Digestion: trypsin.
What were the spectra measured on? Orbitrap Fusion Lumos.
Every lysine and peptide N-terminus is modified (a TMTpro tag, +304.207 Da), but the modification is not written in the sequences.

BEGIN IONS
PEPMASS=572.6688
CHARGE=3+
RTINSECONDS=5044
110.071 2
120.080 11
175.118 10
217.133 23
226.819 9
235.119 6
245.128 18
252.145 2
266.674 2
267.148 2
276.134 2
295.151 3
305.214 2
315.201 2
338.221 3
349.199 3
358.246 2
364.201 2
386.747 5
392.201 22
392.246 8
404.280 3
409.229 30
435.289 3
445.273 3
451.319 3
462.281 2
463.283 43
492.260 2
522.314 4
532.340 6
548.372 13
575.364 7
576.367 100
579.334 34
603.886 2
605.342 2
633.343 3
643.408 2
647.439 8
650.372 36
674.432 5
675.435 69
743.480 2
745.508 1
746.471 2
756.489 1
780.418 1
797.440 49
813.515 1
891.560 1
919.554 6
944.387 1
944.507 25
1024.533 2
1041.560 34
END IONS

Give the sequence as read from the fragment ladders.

With a charge of 3+, the precursor at m/z 572.6688 amounts to 1714.985 Da as a neutral molecule.

y series, read from the C-terminus, starting from water plus a proton (19.018):
y1 175.118: +156.100 = R
y3 409.229: +234.111 = a gap, perhaps A + Y, or F + S, or H + P
y4 522.314: +113.085 = L/I
y5 579.334: +57.020 = G
y6 650.372: +71.038 = A
y7 797.440: +147.068 = F
y8 944.507: +147.067 = F
y9 1041.560: +97.053 = P
Step from the last y ion to MH+: 674.43 = residues left unassigned

The b series is read from the N-terminus and starts from a proton (1.007):
b1 392.246: +391.239 = S with the terminal +304.21
b2 463.283: +71.037 = A
b3 576.367: +113.084 = L/I
b4 675.435: +99.068 = V
b6 919.554: +244.119 = a gap, perhaps F + P, or L/I + M

Partial sequence: SALVPFFAGL<gap 234.111>R. L = Leu or Ile.

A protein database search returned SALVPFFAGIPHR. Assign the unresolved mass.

234.111 Da is PH, whose residues add up to 234.112.
The whole peptide comes to 1714.984 Da, against 1714.985 measured.

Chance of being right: 0.99
Matched peaks: imm H 110.071, imm F 120.080, y1 175.118, internal PF-CO 217.133, internal PH 235.119, internal PF 245.128, internal FAG 276.134, y2-NH3 295.151, tag ion 305.214, y3-NH3 392.201, b1 392.246, y3 409.229, a2 435.289, b2-H2O 445.273, b2 463.283, y4 522.314, a3 548.372, b3 576.367, y5 579.334, y6-NH3 633.343, a4 647.439, y6 650.372, b4 675.435, y7-NH3 780.418, y7 797.440, a6 891.560, b6 919.554, y8 944.507, y9-NH3 1024.533, y9 1041.560